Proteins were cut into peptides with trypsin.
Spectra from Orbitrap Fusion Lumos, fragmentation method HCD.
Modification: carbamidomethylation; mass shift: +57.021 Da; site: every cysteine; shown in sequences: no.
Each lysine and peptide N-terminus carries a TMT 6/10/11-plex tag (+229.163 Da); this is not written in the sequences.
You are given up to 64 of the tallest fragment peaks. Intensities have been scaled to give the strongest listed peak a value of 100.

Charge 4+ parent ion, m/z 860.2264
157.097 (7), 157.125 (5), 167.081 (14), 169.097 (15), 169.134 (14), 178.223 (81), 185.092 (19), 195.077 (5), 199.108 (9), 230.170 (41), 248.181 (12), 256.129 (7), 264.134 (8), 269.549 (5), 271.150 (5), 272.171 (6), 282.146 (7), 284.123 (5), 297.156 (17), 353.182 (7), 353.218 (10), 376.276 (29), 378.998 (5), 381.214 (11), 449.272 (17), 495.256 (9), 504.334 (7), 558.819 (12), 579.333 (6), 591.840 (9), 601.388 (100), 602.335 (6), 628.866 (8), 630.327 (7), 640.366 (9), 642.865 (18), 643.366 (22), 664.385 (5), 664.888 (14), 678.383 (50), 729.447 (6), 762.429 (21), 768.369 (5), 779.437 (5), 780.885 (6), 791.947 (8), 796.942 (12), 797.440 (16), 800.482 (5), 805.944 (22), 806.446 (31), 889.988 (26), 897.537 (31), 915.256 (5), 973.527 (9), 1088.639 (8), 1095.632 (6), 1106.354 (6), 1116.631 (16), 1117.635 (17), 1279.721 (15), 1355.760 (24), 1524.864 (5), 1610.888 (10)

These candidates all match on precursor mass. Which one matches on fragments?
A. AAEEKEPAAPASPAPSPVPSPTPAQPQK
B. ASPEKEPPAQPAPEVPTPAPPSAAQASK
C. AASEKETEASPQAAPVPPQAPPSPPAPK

A, AAEEKEPAAPASPAPSPVPSPTPAQPQK.

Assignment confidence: almost certain, 99%
Fragment assignments: 157.097 [internal SP-CO], 167.081 [internal SP-H2O], 169.097 [internal PA], 185.092 [internal SP], 199.108 [internal PT], 230.170 [intact tag], 256.129 [internal PAS], 264.134 [internal PSP-H2O], 282.146 [internal PSP], 297.156 [internal PAQ], 353.182 [internal PASP], 376.276 [y1], 381.214 [internal PSPV], 449.272 [y6²⁺], 495.256 [internal PTPAQ], 504.334 [y2], 558.819 [b6²⁺], 591.840 [y9²⁺], 601.388 [y3], 602.335 [a4], 630.327 [b4], 640.366 [y10²⁺], 642.865 [b8²⁺], 643.366 [b8²⁺ M+1], 678.383 [b9²⁺], 729.447 [y4], 762.429 [b11²⁺], 796.942 [b12-H2O²⁺], 797.440 [b12-H2O²⁺ M+1], 800.482 [y5], 805.944 [b12²⁺], 806.446 [b12²⁺ M+1], 889.988 [b14²⁺], 897.537 [y6], 973.527 [b16-NH3²⁺], 1088.639 [a6], 1095.632 [y8], 1116.631 [b6], 1117.635 [b6 M+1], 1279.721 [y10], 1355.760 [b9], 1610.888 [b12]